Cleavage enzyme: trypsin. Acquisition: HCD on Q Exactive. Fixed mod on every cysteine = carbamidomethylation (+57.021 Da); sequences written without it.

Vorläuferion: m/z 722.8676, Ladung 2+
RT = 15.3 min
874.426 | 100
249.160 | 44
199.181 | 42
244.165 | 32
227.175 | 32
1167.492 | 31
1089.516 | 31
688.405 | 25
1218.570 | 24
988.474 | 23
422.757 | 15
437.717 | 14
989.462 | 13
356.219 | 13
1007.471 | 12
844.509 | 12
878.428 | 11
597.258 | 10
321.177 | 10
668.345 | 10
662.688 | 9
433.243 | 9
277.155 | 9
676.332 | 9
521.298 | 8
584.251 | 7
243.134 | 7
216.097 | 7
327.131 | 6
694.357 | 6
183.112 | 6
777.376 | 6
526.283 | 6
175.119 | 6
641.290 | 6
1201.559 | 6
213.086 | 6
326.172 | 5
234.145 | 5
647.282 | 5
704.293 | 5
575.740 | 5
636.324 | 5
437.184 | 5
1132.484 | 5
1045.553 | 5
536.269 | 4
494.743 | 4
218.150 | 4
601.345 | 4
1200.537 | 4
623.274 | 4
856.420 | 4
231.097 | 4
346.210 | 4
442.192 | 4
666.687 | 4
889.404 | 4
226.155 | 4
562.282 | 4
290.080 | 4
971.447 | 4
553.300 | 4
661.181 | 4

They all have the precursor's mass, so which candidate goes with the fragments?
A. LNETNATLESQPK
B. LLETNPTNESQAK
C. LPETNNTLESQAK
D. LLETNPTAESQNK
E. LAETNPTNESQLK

B: LLETNPTNESQAK. Matching b and y ions: 2 for A, 14 for B, 4 for C, 10 for D and 0 for E.

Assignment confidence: 99%
Annotated peaks: {"a2": 199.181, "int(ET-H2O)": 213.086, "int(TN)": 216.097, "y2": 218.150, "b2": 227.175, "int(ET)": 231.097, "int(LE)": 243.134, "y3": 346.210, "b3": 356.219, "y4": 433.243, "y8^2+": 437.717, "int(ETNP)": 442.192, "y9^2+": 494.743, "b5-H2O": 553.300, "y5": 562.282, "y6": 676.332, "y7": 777.376, "y8-H2O": 856.420, "y8": 874.426, "y9-NH3": 971.447, "y9": 988.474, "y10": 1089.516, "y11-H2O": 1200.537, "y11": 1218.570}